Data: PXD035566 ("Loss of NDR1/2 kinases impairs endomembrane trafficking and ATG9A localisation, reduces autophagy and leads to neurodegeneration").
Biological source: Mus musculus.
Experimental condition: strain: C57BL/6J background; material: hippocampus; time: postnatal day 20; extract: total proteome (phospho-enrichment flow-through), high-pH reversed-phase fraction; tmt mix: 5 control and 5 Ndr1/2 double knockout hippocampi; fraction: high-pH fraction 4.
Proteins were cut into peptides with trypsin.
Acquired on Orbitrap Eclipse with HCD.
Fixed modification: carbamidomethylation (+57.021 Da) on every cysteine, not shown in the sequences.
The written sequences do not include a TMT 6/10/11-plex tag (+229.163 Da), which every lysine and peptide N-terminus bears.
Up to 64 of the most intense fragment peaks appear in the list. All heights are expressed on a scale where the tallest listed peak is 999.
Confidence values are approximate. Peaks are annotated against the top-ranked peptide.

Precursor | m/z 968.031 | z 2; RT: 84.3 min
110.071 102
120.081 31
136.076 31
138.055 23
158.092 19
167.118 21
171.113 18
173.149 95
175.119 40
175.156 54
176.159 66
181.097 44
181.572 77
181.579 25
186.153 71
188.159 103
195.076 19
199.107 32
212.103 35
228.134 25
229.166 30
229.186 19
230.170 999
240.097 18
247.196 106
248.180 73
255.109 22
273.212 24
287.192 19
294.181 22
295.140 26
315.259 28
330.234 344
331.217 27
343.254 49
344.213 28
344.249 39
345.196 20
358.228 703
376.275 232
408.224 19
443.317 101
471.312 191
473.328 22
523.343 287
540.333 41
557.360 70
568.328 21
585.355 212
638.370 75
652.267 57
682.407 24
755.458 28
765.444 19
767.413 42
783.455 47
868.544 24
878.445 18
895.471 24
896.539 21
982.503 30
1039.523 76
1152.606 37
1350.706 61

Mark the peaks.
120.08 -> immonium F, 171.11 -> internal LG, 181.10 -> internal PT-H2O, 199.11 -> internal PT, 212.10 -> internal NP, 228.13 -> internal IN, 230.17 -> whole tag, 330.23 -> a1, 358.23 -> b1, 376.28 -> y1, 443.32 -> a2, 471.31 -> b2, 523.34 -> y2, 557.36 -> a3, 568.33 -> b3-NH3, 585.36 -> b3, 638.37 -> y3, 682.41 -> b4, 755.46 -> a5, 765.44 -> b5-H2O, 767.41 -> y4, 783.46 -> b5, 868.54 -> a6, 878.45 -> y5-NH3, 895.47 -> y5, 896.54 -> b6, 982.50 -> y6, 1039.52 -> y7, 1152.61 -> y8, 1350.71 -> y10

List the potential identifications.
QINPTLGSQEDFK (99%)

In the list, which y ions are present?
y1, y2, y3, y4, y5, y6, y7, y8 and y10.

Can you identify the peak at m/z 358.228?
At m/z 358.228: b1, corresponding to the first residue (Q), charge 1+.